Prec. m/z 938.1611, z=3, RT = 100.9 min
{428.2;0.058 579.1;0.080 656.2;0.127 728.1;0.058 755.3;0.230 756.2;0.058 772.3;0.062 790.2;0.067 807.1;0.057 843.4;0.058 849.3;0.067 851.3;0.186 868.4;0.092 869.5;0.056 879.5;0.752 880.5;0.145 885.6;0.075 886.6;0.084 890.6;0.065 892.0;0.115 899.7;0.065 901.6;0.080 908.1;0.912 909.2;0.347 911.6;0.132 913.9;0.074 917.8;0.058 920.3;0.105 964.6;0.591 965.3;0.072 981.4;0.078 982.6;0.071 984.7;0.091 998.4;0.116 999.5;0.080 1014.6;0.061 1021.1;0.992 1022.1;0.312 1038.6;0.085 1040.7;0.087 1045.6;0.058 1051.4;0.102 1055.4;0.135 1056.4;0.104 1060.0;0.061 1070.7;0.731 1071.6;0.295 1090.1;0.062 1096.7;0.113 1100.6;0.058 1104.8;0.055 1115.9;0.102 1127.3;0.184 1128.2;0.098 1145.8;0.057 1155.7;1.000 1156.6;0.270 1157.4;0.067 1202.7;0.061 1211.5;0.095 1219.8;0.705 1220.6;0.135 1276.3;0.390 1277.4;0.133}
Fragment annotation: 879.5 y16^2; 908.1 y17^2; 964.6 y18^2; 1021.1 y19^2; 1070.7 y20^2; 1127.3 y21^2; 1155.7 y22^2; 1219.8 y23^2; 1276.3 y24^2; 772.3 b7; 885.6 b8; 1055.4 b10; 1040.7 b20^2; 1014.6 y9-H2O; 1038.6 b10-NH3; 851.3 y15^2 or y24^3; 1056.4 b10 isotope
Possible peptides: {"FNIQGLVIIGGFEAYTGGLELMEGRK": 0.90}
Modifications: none
Elemental formula: C128H202N32O37S
Error: -0.5 ppm
Bonds covered: 10 of 25
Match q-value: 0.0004
Observed mass: 2811.461 Da
Stretches of unproven order: F1-N2, G11-E20, L21-K26

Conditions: The sample was digested using trypsin. Peptides were fragmented with CID. Fragment masses are of low resolution, good to about 0.5 m/z.